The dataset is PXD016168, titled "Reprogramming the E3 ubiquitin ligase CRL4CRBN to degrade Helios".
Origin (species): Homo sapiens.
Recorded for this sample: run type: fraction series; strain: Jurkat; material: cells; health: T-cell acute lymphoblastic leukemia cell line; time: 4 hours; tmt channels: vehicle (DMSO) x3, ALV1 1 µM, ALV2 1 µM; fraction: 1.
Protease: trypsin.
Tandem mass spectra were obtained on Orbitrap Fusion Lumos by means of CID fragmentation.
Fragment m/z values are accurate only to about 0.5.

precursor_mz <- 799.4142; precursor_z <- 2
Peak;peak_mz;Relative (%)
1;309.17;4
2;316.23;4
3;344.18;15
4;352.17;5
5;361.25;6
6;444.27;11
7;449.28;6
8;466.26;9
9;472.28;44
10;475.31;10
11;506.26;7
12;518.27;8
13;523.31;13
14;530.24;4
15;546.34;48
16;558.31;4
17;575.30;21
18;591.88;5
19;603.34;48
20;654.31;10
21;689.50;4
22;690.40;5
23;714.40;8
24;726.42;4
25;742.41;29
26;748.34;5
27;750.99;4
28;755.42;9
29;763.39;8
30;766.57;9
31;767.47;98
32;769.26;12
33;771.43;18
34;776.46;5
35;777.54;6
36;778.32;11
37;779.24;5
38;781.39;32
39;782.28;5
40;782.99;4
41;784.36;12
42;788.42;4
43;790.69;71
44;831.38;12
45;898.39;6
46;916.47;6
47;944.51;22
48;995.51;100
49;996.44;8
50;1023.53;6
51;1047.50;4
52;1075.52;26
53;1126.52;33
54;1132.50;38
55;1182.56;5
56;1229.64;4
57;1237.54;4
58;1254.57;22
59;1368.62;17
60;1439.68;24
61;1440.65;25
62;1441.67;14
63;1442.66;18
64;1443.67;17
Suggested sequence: [TMT6plex]-NQMPMLMGPPPR
Reliability: 0.99
Modifications: a TMT 6/10/11-plex tag on the N-terminus | Chemical formula: C66[13C]4H117N18[15N]O17S3 | Explained intensity: 61% | Bond coverage: 9 of 11 | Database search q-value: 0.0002 | Species: Homo sapiens | Order taken from the database: P10-R12
Peak assignments: 316.23 [a1+], 344.18 [b1+], 352.17 [y3-NH3+], 444.27 [a2+], 449.28 [y4-NH3+], 466.26 [y4+], 472.28 [b2+], 506.26 [y5-NH3+], 523.31 [y5+], 575.30 [a3+], 603.34 [b3+], 654.31 [y6+], 767.47 [y7+], 790.69 [p-H2O++], 831.38 [b5+], 898.39 [y8+], 916.47 [a6+], 944.51 [b6+], 995.51 [y9+], 996.44 [y9+ iso1], 1047.50 [a7+], 1075.52 [b7+], 1126.52 [y10+], 1132.50 [b8+], 1229.64 [b9+], 1237.54 [y11-NH3+], 1254.57 [y11+]